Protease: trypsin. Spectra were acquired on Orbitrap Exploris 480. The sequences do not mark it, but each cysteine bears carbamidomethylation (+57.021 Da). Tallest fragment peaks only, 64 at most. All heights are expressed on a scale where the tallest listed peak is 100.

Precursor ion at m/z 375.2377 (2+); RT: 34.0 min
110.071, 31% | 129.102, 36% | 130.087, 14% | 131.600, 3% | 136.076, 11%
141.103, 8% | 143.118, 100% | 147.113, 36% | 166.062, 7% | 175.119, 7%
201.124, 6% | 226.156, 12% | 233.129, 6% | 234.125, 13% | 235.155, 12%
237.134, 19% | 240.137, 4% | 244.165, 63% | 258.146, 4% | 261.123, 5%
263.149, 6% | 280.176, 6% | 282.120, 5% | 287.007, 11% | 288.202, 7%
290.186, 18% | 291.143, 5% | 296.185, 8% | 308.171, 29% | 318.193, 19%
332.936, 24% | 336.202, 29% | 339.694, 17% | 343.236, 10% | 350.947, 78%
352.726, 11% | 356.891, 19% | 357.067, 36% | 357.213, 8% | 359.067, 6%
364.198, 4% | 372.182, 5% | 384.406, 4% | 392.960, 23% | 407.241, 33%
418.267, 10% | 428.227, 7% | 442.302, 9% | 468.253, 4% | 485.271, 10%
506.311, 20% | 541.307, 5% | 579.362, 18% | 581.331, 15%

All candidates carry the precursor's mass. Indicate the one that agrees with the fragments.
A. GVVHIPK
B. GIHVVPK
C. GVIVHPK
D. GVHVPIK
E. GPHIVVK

It's B: GIHVVPK. Count of matched b and y ions: 3 for A, 9 for B, 3 for C, 1 for D and 1 for E.

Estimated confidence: almost certain, 99%
Explained peaks: imm H = 110.071; y1-H2O = 129.102; y1-NH3 = 130.087; a2 = 143.118; y1 = 147.113; y2-H2O = 226.156; internal HV = 237.134; y2 = 244.165; a3 = 280.176; y5++ = 290.186; b3 = 308.171; internal HVV = 336.202; y3 = 343.236; b4 = 407.241; y4 = 442.302; b5 = 506.311; y5 = 579.362